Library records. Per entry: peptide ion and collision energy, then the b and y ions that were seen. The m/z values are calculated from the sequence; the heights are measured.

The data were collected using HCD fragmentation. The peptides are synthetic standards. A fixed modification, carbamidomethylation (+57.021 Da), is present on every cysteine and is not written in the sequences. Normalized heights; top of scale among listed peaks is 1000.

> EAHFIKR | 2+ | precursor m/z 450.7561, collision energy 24
175.119 / 220 <y1>
303.214 / 110 <y2>
338.146 / 200 <b3>
350.716 / 1000 <y5++>
386.235 / 280 <y6++>
416.298 / 240 <y3>
485.214 / 50 <b4>
563.366 / 530 <y4>
598.298 / 120 <b5>
700.425 / 120 <y5>
726.393 / 30 <b6>

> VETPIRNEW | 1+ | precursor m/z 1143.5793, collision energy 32
229.118 / 60 <b2>
330.166 / 40 <b3>
604.284 / 70 <y4>
696.404 / 220 <b6>
810.447 / 70 <b7>
814.421 / 170 <y6>
915.468 / 1000 <y7>
939.489 / 420 <b8>

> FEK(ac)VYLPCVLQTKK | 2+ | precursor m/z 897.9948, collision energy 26
147.113 / 10 <y1>
275.208 / 20 <y2>
277.118 / 30 <b2>
376.255 / 50 <y3>
447.224 / 680 <b3>
504.314 / 50 <y4>
546.292 / 270 <b4>
617.398 / 50 <y5>
709.356 / 150 <b5>
710.371 / 20 <b11++>
759.939 / 220 <y12++>
822.440 / 140 <b6>
824.461 / 30 <y13++>
876.497 / 20 <y7>
973.550 / 1000 <y8>
1086.634 / 330 <y9>
1249.697 / 700 <y10>
1348.766 / 280 <y11>
1518.871 / 10 <y12>

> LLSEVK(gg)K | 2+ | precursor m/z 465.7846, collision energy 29
227.175 / 260 <b2>
314.207 / 20 <b3>
352.701 / 10 <y5++>
389.251 / 240 <y2>
409.243 / 20 <y6++>
488.319 / 190 <y3>
617.362 / 70 <y4>
704.394 / 1000 <y5>
817.478 / 140 <y6>

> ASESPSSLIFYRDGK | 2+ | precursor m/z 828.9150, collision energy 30
147.113 / 65 <y1>
159.076 / 194 <b2>
204.134 / 247 <y2>
288.119 / 129 <b3>
319.161 / 21 <y3>
375.151 / 183 <b4>
475.262 / 161 <y4>
549.801 / 21 <y9++>
559.236 / 21 <b6>
593.317 / 21 <y10++>
638.326 / 290 <y5>
641.843 / 1000 <y11++>
646.268 / 21 <b7>
685.359 / 559 <y12++>
749.880 / 161 <y13++>
759.352 / 65 <b8>
785.394 / 839 <y6>
793.396 / 183 <y14++>
872.436 / 54 <b9>
898.478 / 613 <y7>
1011.562 / 204 <y8>
1098.594 / 226 <y9>
1185.626 / 226 <y10>
1282.679 / 1000 <y11>
1338.669 / 21 <b12>
1369.711 / 194 <y12>
1453.696 / 108 <b13>
1498.754 / 21 <y13>

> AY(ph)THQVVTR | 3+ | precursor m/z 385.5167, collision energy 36
175.119 / 600 <y1>
276.167 / 370 <y2>
277.094 / 40 <b4++>
315.074 / 160 <b2>
341.123 / 30 <b5++>
370.214 / 300 <y6++>
375.235 / 640 <y3>
416.122 / 80 <b3>
420.738 / 50 <y7++>
474.303 / 750 <y4>
542.253 / 40 <y8++>
553.181 / 140 <b4>
602.362 / 1000 <y5>
681.239 / 50 <b5>
739.421 / 180 <y6>
840.469 / 10 <y7>

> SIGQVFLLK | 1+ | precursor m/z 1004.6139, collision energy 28
147.113 / 40 <y1>
201.123 / 140 <b2>
260.197 / 110 <y2>
373.281 / 300 <y3>
386.203 / 360 <b4>
485.272 / 370 <b5>
520.349 / 1000 <y4>
619.418 / 310 <y5>
632.340 / 540 <b6>
745.424 / 570 <b7>
747.476 / 110 <y6>
804.498 / 550 <y7>
858.508 / 330 <b8>
917.582 / 30 <y8>

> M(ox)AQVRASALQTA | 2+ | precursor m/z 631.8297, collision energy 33
191.103 / 600 <y2>
319.161 / 110 <y3>
380.692 / 120 <b7++>
416.211 / 320 <b8++>
458.764 / 220 <y9++>
472.753 / 190 <b9++>
536.782 / 120 <b10++>
587.306 / 90 <b11++>
602.308 / 70 <b5>
673.345 / 60 <b6>
760.377 / 130 <b7>
831.414 / 720 <b8>
916.521 / 230 <y9>
944.498 / 1000 <b9>
1072.557 / 510 <b10>

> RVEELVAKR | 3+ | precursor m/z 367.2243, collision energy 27
175.119 / 280 <y1>
187.629 / 70 <y3++>
237.163 / 130 <y4++>
256.177 / 50 <b2>
257.635 / 10 <b4++>
293.705 / 90 <y5++>
303.214 / 140 <y2>
358.227 / 20 <y6++>
374.251 / 1000 <y3>
385.219 / 200 <b3>
472.282 / 40 <y8++>
473.319 / 560 <y4>
514.262 / 1000 <b4>
586.404 / 70 <y5>
627.346 / 750 <b5>
715.446 / 10 <y6>
726.414 / 60 <b6>
797.452 / 10 <b7>

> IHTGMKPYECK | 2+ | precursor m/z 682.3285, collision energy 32
147.113 / 70 <y1>
251.150 / 1000 <b2>
307.143 / 350 <y2>
352.198 / 170 <b3>
409.219 / 20 <b4>
436.186 / 70 <y3>
529.260 / 10 <b9++>
540.260 / 50 <b5>
557.257 / 80 <y9++>
599.249 / 40 <y4>
609.276 / 40 <b10++>
625.786 / 420 <y10++>
668.355 / 50 <b6>
696.302 / 620 <y5>
824.397 / 100 <y6>
928.471 / 20 <b8>
955.438 / 40 <y7>
1012.459 / 260 <y8>
1057.514 / 70 <b9>
1113.507 / 670 <y9>
1217.544 / 20 <b10>
1250.566 / 10 <y10>

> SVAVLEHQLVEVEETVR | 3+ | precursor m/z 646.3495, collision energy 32
175.119 / 220 <y1>
187.108 / 1000 <b2>
258.145 / 540 <b3>
274.187 / 70 <y2>
357.213 / 120 <b4>
366.698 / 30 <y6++>
375.235 / 220 <y3>
432.732 / 50 <b8++>
470.297 / 20 <b5>
480.753 / 10 <y8++>
489.274 / 60 <b9++>
504.278 / 410 <y4>
538.809 / 20 <b10++>
601.325 / 10 <y10++>
603.330 / 20 <b11++>
633.320 / 580 <y5>
669.854 / 370 <y11++>
732.389 / 450 <y6>
734.376 / 110 <y12++>
736.399 / 60 <b7>
781.907 / 10 <b14++>
790.918 / 200 <y13++>
832.430 / 40 <b15++>
840.452 / 160 <y14++>
861.431 / 720 <y7>
864.457 / 230 <b8>
875.970 / 770 <y15++>
960.500 / 350 <y8>
977.541 / 220 <b9>
1073.584 / 250 <y9>
1076.610 / 80 <b10>
1201.642 / 170 <y10>
1205.652 / 80 <b11>
1338.701 / 70 <y11>
1467.744 / 30 <y12>

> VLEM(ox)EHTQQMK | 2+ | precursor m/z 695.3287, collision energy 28
147.113 / 333 <y1>
213.160 / 444 <b2>
278.153 / 333 <y2>
406.212 / 222 <y3>
524.731 / 333 <y8++>
534.270 / 222 <y4>
556.756 / 111 <b9++>
589.252 / 1000 <y9++>
635.318 / 444 <y5>
645.794 / 889 <y10++>
755.339 / 222 <b6>
772.377 / 444 <y6>
901.420 / 333 <y7>
984.445 / 333 <b8>
1048.455 / 333 <y8>
1112.504 / 222 <b9>
1177.498 / 444 <y9>
1243.545 / 222 <b10>

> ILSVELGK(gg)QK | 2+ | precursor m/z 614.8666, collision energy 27
147.113 / 40 <y1>
227.175 / 290 <b2>
275.171 / 20 <y2>
314.207 / 100 <b3>
408.732 / 20 <y6++>
413.276 / 20 <b4>
458.267 / 20 <y7++>
501.783 / 150 <y8++>
517.309 / 40 <y3>
542.318 / 60 <b5>
558.325 / 110 <y9++>
574.331 / 300 <y4>
655.403 / 20 <b6>
687.415 / 240 <y5>
816.457 / 400 <y6>
915.526 / 160 <y7>
954.562 / 20 <b8>
1002.558 / 1000 <y8>
1082.620 / 10 <b9>
1115.642 / 90 <y9>

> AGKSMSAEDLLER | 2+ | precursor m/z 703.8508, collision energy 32
129.066 / 20 <b2>
175.119 / 170 <y1>
257.161 / 180 <b3>
304.162 / 20 <y2>
344.193 / 250 <b4>
417.246 / 20 <y3>
475.233 / 120 <b5>
530.330 / 230 <y4>
562.265 / 60 <b6>
633.302 / 20 <b7>
639.822 / 220 <y11++>
645.357 / 150 <y5>
668.332 / 130 <y12++>
774.399 / 150 <y6>
845.436 / 290 <y7>
877.372 / 20 <b9>
932.468 / 770 <y8>
1063.509 / 510 <y9>
1150.541 / 1000 <y10>